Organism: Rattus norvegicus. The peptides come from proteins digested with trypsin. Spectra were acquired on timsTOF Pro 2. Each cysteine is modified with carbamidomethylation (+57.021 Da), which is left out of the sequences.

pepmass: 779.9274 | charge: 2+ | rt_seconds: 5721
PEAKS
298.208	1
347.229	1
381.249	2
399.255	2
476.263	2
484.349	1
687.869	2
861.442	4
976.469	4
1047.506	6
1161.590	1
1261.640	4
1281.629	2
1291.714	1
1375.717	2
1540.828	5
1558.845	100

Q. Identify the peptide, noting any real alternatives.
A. {"ALLTLADGGRDESLK": 0.99}

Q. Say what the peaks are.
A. y3 (347.23), y8 (861.44), y9 (976.47), y10 (1047.51), y12 (1261.64), y13^2 (687.87), b3 (298.21), b4 (399.26), b4-H2O (381.25), b13-H2O (1281.63), prec (1558.85)

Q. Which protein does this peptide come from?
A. Annexin A3 (Anxa3, P14669), residues 156 to 170.

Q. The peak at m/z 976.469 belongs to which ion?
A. Identity of m/z 976.469: y9 - the last 9 residues (DGGRDESLK), charge 1+.

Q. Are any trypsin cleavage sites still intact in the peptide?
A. 1 in total, after R10.